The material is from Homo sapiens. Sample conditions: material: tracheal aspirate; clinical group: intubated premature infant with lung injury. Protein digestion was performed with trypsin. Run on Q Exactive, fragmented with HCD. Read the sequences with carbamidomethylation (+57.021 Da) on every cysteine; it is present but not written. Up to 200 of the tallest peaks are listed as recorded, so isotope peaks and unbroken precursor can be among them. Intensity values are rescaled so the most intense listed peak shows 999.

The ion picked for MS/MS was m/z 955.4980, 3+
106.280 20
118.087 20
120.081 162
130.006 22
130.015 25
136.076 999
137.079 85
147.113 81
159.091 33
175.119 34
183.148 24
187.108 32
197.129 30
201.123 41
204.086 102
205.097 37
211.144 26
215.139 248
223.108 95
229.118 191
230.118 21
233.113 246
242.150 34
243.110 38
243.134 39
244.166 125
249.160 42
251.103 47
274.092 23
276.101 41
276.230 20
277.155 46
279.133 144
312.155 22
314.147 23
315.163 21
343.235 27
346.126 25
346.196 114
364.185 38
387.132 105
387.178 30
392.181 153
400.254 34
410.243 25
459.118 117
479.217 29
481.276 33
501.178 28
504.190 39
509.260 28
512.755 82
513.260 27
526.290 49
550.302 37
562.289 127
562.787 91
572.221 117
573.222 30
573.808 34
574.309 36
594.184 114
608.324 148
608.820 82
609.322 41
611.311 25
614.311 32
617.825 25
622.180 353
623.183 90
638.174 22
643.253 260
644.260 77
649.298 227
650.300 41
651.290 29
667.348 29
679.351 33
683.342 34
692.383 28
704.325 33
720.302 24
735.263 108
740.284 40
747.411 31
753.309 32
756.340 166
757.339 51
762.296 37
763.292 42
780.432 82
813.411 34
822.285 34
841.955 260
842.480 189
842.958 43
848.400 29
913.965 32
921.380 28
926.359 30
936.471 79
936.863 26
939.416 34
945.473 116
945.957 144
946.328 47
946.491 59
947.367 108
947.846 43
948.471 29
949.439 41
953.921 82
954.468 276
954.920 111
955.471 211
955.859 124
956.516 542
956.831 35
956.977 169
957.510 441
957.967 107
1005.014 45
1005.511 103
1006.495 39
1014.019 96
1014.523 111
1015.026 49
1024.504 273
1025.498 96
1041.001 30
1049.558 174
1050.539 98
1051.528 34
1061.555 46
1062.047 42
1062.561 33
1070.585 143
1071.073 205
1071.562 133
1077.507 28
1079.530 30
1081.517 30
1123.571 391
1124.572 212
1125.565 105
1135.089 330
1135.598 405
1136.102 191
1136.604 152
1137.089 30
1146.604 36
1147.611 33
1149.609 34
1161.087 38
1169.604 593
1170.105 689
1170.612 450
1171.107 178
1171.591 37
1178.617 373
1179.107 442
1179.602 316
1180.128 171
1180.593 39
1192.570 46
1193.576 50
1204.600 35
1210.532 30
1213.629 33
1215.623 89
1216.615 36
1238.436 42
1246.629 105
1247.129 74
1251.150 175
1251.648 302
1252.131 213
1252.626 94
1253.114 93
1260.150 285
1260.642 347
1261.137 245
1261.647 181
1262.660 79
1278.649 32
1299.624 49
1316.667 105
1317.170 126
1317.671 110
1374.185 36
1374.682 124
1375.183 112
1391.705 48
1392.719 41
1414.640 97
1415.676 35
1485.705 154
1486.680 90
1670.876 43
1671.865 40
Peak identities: 118.087 [y1], 136.076 [imm Y], 137.079 [imm Y M+1], 183.148 [int PI-CO], 197.129 [int PV], 201.123 [int LS], 211.144 [int PI], 215.139 [int TL], 223.108 [int SY-CO], 229.118 [int EV], 233.113 [y2], 243.134 [int LE], 249.160 [int YL-CO], 251.103 [int SY], 277.155 [int YL], 312.155 [int PVD], 346.196 [y3], 364.185 [int SYL], 392.181 [int YLD], 509.260 [y4], 512.755 [b9^2], 513.260 [b9^2 M+1], 562.289 [b10^2], 562.787 [b10^2 M+1], 667.348 [b12^2], 780.432 [b7], 1005.014 [b19-H2O^2], 1005.511 [b19-NH3^2], 1006.495 [b9-H2O], 1014.019 [b19^2], 1014.523 [b19^2 M+1], 1015.026 [b19^2 M+2], 1024.504 [b9], 1061.555 [b20-H2O^2], 1062.047 [b20-H2O^2 M+1], 1070.585 [b20^2], 1079.530 [y10-H2O], 1123.571 [b10], 1124.572 [b10 M+1], 1135.089 [b21^2], 1135.598 [b21^2 M+1], 1136.102 [b21^2 M+2], 1136.604 [b21^2 M+3], 1169.604 [b22-H2O^2], 1170.105 [b22-H2O^2 M+1], 1170.612 [b22-H2O^2 M+2], 1171.107 [b22-H2O^2 M+3], 1178.617 [b22^2], 1251.150 [b23-H2O^2], 1251.648 [b23-NH3^2], 1260.150 [b23^2], 1260.642 [b23^2 M+1], 1261.137 [b23^2 M+2], 1261.647 [b23^2 M+3], 1316.667 [b24^2], 1317.170 [b24^2 M+1], 1317.671 [b24^2 M+2], 1374.185 [b25^2], 1374.682 [y25-NH3^2], 1375.183 [y25-NH3^2 M+1], 1670.876 [b15]
Top candidate: VNVRPVDDEVPILSHPTGTLESYLDV [good, 90%]
Modifications: none; Molecular formula: C127H202N32O43; Calculated mass: 2863.4604 Da; Precursor error: +4.1 ppm; Backbone bonds with an ion: 12 of 25; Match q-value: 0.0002; Source protein: FRAS1-related extracellular matrix protein 2 (FREM2, Q5SZK8); Stretches of unproven order: V1-D7, D8-E9, P11-I12, L13-H15, P16-T19